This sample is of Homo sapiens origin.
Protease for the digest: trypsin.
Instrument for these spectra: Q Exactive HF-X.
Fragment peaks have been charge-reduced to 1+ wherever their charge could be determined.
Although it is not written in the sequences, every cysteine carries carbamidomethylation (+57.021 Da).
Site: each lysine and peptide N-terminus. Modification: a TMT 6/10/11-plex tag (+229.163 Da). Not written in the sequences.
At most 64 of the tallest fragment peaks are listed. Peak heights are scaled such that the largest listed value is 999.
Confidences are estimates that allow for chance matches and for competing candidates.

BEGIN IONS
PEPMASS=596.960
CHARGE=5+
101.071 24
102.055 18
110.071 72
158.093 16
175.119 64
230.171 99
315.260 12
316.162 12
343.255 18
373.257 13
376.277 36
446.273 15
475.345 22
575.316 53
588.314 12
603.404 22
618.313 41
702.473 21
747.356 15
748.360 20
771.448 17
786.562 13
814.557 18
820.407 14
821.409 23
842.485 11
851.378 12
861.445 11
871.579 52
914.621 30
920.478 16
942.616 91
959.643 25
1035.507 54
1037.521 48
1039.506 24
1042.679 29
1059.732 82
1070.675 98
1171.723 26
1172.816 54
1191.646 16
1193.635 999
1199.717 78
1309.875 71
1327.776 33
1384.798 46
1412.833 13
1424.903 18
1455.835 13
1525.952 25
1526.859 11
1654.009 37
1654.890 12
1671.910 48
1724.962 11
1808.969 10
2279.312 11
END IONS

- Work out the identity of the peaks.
  * 376.277 = y1 +K
* 475.345 = y2 +V
* 603.404 = y3 +Q
* 702.473 = y4 +V
* 1059.732 = y5 +K
* 1172.816 = y6 +I
* 1309.875 = y7 +H
* 1424.903 = y8 +D
* 1525.952 = y9 +T
* 1654.009 = y11 +GA
* 814.557 = b4
* 871.579 = b5 +G
* 942.616 = b6 +A
* 1070.675 = b7 +Q
* 1199.717 = b8 +E
* 1327.776 = b9 +Q
* 1384.798 = b10 +G
* 1455.835 = b11 +A
* 1671.910 = b13 +TD
* 1808.969 = b14 +H
* 2279.312 = b16 +IK
* 1654.890 = b13-NH3
* 786.562 = a4
* 914.621 = a6
* 1042.679 = a7
* 1171.723 = a8
* 101.071 = immonium Q
* 102.055 = immonium E
* 110.071 = immonium H
* 230.171 = intact tag

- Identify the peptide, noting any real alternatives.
  #1 GKGLGAQEQGATDHIKVQVK (confidence 0.99)